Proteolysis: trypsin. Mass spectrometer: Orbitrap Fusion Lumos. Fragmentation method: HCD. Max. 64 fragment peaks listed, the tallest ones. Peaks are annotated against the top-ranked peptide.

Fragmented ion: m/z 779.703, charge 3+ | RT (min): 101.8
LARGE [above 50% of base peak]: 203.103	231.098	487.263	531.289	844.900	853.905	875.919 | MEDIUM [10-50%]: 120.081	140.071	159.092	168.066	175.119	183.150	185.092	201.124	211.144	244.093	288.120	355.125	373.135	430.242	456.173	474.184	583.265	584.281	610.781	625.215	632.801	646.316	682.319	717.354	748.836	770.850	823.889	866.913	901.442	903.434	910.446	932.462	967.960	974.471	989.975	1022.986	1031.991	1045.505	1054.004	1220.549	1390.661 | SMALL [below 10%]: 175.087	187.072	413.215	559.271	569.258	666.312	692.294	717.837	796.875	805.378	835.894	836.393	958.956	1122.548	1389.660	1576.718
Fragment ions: no assignments
Top candidate: none found
Measured neutral mass: 2336.087 Da